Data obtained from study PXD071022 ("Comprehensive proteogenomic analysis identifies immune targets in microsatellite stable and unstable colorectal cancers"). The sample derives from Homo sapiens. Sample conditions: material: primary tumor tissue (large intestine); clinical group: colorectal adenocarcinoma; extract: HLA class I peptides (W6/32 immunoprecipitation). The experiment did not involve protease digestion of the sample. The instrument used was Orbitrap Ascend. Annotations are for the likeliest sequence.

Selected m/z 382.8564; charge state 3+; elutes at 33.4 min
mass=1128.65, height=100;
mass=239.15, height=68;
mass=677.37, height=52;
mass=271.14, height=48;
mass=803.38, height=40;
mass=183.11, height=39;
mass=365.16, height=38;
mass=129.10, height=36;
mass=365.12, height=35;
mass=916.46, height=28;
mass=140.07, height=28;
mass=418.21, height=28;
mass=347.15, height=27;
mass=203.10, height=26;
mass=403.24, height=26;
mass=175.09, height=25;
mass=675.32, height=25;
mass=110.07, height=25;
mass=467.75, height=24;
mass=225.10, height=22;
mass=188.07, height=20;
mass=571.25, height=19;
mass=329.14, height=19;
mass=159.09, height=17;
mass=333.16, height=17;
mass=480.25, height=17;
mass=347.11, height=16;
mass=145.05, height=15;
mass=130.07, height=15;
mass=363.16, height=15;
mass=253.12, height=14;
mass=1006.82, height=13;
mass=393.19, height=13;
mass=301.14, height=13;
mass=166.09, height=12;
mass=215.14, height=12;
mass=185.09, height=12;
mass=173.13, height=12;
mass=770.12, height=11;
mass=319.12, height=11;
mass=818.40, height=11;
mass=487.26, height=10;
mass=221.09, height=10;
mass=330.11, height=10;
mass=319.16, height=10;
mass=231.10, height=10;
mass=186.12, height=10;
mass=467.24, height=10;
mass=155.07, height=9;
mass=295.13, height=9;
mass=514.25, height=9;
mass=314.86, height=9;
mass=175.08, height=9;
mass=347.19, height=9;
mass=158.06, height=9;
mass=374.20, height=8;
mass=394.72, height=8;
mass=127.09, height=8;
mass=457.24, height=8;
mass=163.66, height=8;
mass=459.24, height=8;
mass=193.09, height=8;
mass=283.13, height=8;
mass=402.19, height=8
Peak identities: {"166.09": "y1", "253.12": "y2", "675.32": "y5", "803.38": "y6", "402.19": "y6(2+)", "916.46": "y7", "231.10": "b2", "393.19": "y6-H2O(2+)", "514.25": "y8-H2O(2+)", "203.10": "a2", "110.07": "immonium H"}
Proposed sequence: TEIQERHSF - 99%
Formula: C49H75N15O17; Monoisotopic mass: 1145.5465 Da; Precursor mass error: +0.7 ppm; Share of listed intensity explained: 17%; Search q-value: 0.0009; Species: Homo sapiens; Measured neutral mass: 1145.547 Da; Order not fixed by the main ion series: T1-E2, E5-H7